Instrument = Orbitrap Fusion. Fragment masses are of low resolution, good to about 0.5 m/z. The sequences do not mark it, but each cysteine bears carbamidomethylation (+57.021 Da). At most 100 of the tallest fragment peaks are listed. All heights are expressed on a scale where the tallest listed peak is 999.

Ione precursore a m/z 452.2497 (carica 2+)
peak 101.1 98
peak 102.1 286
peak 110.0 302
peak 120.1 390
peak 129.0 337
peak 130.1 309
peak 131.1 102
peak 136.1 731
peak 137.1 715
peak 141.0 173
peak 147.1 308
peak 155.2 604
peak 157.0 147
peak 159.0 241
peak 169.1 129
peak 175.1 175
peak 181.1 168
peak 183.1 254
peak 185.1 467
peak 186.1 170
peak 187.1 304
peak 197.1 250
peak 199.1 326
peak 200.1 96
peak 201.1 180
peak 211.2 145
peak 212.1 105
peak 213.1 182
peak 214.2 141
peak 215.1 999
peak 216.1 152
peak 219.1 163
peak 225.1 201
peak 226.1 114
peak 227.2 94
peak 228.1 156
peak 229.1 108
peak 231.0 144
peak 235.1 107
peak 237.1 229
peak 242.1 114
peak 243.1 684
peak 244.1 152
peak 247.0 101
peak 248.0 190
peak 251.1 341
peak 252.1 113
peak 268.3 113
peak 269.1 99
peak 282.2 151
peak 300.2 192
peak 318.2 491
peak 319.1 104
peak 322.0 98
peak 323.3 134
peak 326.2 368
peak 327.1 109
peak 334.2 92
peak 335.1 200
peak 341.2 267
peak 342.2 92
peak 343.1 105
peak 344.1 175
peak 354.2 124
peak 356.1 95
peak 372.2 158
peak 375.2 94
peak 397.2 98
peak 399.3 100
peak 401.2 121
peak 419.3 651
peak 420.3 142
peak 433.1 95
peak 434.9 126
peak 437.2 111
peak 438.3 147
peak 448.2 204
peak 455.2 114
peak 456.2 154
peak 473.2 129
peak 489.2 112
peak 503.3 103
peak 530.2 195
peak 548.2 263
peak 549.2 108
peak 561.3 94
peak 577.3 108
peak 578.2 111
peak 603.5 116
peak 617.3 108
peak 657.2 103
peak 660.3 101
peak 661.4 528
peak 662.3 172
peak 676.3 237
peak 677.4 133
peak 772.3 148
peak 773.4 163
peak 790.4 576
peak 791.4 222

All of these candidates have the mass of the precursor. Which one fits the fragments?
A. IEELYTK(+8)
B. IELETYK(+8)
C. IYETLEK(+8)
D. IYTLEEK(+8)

IELETYK(+8), labeled B.

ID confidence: near certain
Fragment matches: 155.2 = y_1, 318.2 = y_2, 419.3 = y_3, 548.2 = y_4, 661.4 = y_5, 790.4 = y_6, 243.1 = b_2, 401.2 = y_3-H2O, 773.4 = y_6-NH3, 225.1 = b_2-H2O, 215.1 = a_2, 136.1 = imm(Y), 420.3 = y_3+i, 549.2 = y_4+i, 662.3 = y_5+i, 791.4 = y_6+i